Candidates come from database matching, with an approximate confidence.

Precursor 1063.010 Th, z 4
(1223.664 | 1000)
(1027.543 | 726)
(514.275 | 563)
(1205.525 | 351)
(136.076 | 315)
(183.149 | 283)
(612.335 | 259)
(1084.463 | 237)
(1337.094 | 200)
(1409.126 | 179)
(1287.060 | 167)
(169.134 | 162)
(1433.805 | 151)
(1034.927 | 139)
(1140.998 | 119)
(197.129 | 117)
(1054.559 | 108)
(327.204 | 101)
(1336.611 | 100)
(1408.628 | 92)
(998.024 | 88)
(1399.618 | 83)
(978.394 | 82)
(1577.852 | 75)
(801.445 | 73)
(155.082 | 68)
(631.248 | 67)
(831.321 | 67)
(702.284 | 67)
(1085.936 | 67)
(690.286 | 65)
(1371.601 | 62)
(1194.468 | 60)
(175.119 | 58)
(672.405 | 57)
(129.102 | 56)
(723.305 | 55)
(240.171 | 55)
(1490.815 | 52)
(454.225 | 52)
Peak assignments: 175.119 y1 +R | 672.405 y6 | 801.445 y7 +E | 1027.543 y9 +PE | 514.275 y9^2 | 1223.664 y11 +PV | 612.335 y11^2 | 1433.805 y13 +PI | 1490.815 y14 +G | 1577.852 y15 +S | 631.248 b5 | 702.284 b6 +A | 831.321 b7 +E | 978.394 b8 +F | 1194.468 b10 +SE | 1034.927 b17^2 | 690.286 b17^3 | 1084.463 b18^2 +V | 723.305 b18^3 | 1140.998 b19^2 +L | 1205.525 b20^2 +E | 1287.060 b21^2 +Y | 1408.628 b24^2 +VSG | 1371.601 b23-NH3^2 | 1399.618 b24-H2O^2 | 155.082 internal-GP | 169.134 internal-PV-CO | 197.129 internal-PV | 136.076 imm. Y | 1409.126 b24^2 iso1
Top hit: SENHYAEFSEC[+71.0371]SMKPQEVLEYVSGPIPVPEEGEVLVR (65%)

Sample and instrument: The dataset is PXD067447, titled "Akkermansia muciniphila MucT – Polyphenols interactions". The sample was obtained from Akkermansia muciniphila ATCC BAA-835. Proteolytic enzyme: trypsin. How were the spectra acquired? On Orbitrap Exploris 480, using HCD.